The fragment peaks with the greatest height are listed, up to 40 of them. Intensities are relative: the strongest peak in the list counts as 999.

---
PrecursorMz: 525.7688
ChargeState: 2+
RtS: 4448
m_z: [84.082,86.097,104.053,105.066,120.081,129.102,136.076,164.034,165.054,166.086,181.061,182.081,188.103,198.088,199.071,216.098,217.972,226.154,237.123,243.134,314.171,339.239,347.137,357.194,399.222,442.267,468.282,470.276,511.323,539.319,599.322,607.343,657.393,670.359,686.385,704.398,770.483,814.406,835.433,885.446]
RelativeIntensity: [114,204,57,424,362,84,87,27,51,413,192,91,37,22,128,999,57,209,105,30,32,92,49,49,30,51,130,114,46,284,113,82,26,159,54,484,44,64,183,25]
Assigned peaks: y1 +F 166.09, y2 +A 237.12, y5 +KLE 607.34, y6 +P 704.40, y7 +M 835.43, b2 +SQ 216.10, b3 +M 347.14, b7 814.41, b8 +A 885.45, y6-H2O 686.39, b2-H2O 198.09, b2-NH3 199.07, a2 188.10, internal-PK 226.15, internal-LE 243.13, internal-LEA 314.17, internal-PKL 339.24, internal-MPK 357.19, internal-KLEA 442.27, internal-PKLE 468.28, internal-MPKL 470.28, internal-PKLEA 539.32, imm K-NH3 84.08, imm L/I 86.10, imm M 104.05, imm F 120.08
ID: SQMPKLEAF (confidence 99%)
Monoisotopic mass: 1049.5216 Da | Share of listed intensity explained: 75% | From protein: Fatty acyl-CoA reductase 2 (FAR2, Q96K12) | Position in protein: 140-148 | Precursor neutral mass: 1049.523 Da

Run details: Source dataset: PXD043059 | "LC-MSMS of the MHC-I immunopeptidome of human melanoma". Species: Homo sapiens. Recorded for this sample: extract: MHC class I immunoprecipitated peptides. Measurement was carried out with no protease digestion. What were the spectra measured on? orbitrap.